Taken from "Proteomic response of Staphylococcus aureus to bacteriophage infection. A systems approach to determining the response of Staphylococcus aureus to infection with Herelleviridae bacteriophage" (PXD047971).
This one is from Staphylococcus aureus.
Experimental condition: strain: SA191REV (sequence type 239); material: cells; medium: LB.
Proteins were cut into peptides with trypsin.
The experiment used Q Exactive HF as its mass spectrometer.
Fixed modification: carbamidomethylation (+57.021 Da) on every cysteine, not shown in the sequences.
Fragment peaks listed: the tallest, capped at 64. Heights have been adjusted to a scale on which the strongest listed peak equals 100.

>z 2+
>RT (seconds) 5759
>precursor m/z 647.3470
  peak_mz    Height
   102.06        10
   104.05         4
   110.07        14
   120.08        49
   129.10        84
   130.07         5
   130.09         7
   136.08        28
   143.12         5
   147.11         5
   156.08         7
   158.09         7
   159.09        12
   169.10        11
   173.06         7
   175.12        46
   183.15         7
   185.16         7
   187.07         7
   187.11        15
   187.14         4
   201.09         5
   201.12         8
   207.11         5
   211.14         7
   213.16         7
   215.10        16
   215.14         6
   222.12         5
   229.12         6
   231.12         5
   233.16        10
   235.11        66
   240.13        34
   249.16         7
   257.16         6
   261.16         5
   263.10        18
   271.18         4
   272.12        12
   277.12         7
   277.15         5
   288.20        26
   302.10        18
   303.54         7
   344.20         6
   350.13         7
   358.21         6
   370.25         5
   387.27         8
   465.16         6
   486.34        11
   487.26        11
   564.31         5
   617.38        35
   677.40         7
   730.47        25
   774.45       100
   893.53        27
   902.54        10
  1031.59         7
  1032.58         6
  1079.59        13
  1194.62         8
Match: VDGEYIMVLVR - 0.99
PTMs: none
Molecular formula: C58H96N14O17S
Monoisotopic mass: 1292.6799 Da
Precursor mass error: -0.3 ppm
Matched intensity: 33%
Bond coverage: 9 of 10
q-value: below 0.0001
Taxon: Staphylococcus aureus
Measured neutral mass: 1292.679 Da
Order not fixed by the main ion series: L9-V10
Fragment matches:
| m/z | ion |
|---|---|
| 175.12 | y1 |
| 387.27 | y3 |
| 486.34 | y4 |
| 617.38 | y5 |
| 730.47 | y6 |
| 893.53 | y7 |
| 1079.59 | y9 |
| 1194.62 | y10 |
| 215.10 | b2 |
| 272.12 | b3 |
| 158.09 | y1-NH3 |
| 257.16 | y2-NH3 |
| 370.25 | y3-NH3 |
| 187.11 | a2 |
| 302.10 | internal-DGE |
| 344.20 | internal-IMV |
| 350.13 | internal-GEY |
| 465.16 | internal-DGEY |
| 102.06 | imm. E |
| 104.05 | imm. M |
| 136.08 | imm. Y |